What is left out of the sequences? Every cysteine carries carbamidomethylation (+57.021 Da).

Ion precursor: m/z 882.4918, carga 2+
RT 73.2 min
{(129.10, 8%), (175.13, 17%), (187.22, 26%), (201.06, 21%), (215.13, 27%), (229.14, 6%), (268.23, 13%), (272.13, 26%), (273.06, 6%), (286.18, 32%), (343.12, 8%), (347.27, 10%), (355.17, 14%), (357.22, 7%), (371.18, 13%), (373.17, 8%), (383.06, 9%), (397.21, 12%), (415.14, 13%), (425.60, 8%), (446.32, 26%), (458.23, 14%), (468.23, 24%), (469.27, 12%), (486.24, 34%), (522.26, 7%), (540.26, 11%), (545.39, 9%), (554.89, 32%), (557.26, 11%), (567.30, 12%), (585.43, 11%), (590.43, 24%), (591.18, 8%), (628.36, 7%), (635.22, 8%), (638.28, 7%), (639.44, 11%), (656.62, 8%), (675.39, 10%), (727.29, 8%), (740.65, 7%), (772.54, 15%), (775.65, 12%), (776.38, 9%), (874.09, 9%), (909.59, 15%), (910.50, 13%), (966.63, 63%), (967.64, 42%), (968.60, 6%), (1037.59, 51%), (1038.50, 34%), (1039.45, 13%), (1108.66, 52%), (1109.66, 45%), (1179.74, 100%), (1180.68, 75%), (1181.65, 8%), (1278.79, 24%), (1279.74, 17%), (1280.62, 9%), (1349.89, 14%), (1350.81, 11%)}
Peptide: TLAEAVAAAGHNLVVTAR (prob. 99%)
Chemical formula: C76H130N24O24
Calculated mass: 1762.9690 Da
Explained intensity: 76%
Bond coverage: 14 of 17
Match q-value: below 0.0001
Protein match: Short chain dehydrogenase (MSMEG_2026, A0QU00)
Species: Mycolicibacterium smegmatis
Peaks accounted for:
175.13	y1
187.22	a2
215.13	b2
229.14	y2-NH3
268.23	b3-H2O
286.18	b3
347.27	y3
397.21	b4-H2O
415.14	b4
446.32	y4
458.23	a5
468.23	b5-H2O
486.24	b5
545.39	y5
554.89	y11++
567.30	b6-H2O
585.43	b6
590.43	y12++
628.36	a7
638.28	b7-H2O
675.39	y14++
772.54	y7
775.65	y16++
909.59	y8
966.63	y9
967.64	y9 13C
1037.59	y10
1038.50	y10 13C
1108.66	y11
1109.66	y11 13C
1179.74	y12
1180.68	y12 13C
1278.79	y13
1279.74	y13 13C
1349.89	y14
1350.81	y14 13C

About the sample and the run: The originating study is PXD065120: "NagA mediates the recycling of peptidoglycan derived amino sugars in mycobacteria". organism=Mycolicibacterium smegmatis. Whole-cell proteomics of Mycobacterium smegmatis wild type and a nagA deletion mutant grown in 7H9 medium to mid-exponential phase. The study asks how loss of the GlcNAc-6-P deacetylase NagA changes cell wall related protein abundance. Experimental condition: material: whole cells; medium: Middlebrook 7H9; time: mid-exponential phase (OD600 0.8); genotype: nagA deletion mutant. Proteins were cut into peptides with trypsin. Instrument = Orbitrap Fusion. MS2 resolution: low (0.5 m/z tolerance).